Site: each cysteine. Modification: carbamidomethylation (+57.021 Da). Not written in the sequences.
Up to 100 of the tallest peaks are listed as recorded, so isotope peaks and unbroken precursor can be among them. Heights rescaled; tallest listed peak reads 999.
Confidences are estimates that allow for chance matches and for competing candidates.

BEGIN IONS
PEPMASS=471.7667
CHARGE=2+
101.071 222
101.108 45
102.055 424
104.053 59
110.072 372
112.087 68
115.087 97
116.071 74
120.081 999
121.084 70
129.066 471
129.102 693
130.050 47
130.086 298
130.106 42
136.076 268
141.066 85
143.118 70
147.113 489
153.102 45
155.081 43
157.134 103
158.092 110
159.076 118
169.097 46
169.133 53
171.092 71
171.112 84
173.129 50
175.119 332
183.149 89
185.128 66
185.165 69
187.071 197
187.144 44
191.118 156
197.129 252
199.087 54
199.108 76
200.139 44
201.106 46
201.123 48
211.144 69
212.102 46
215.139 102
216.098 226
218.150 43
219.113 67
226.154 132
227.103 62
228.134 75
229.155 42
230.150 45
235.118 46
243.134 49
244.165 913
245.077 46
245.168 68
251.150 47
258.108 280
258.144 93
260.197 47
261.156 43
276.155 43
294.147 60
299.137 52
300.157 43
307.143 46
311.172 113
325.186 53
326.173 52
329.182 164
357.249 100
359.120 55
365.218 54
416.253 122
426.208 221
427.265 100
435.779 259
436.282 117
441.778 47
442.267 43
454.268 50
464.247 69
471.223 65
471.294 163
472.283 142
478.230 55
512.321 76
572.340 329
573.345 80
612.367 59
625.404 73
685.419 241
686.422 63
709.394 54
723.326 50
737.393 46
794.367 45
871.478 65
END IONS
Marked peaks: a2 101.071; Imm-K 101.108; Imm-E 102.055; b2 129.066; y1-18 129.102; y1-17 130.086; y1-18 M+1 130.106; y1 147.113; y2-18 226.154; y2 244.165; y2 M+1 245.168; b3 258.108; internal GEI 300.157; internal ITN-18 311.172; internal NLP 325.186; internal ITN 329.182; y3 357.249; internal ITNL 442.267; y4-17 454.268; y5 572.340; y5 M+1 573.345; y6 685.419; y6 M+1 686.422; y8 871.478
Putative peptide: AGEITNLPK [99%]
Modified residues: none
Chemical formula: C41H71N11O14
Calculated monoisotopic mass: 941.5182 Da
Explained intensity: 41%
Bonds covered: 7 of 8
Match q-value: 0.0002
Protein's organism: Neurospora crassa
Order not fixed by the main ion series: T5-N6

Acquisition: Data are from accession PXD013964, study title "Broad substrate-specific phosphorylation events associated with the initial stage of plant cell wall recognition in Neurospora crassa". The sample is from Neurospora crassa. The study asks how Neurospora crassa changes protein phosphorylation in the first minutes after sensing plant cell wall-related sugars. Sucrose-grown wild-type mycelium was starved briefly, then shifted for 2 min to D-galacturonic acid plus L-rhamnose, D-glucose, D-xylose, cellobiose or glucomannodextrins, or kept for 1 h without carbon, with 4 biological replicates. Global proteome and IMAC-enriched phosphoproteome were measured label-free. Protease used: trypsin. The experiment used Q Exactive as its mass spectrometer.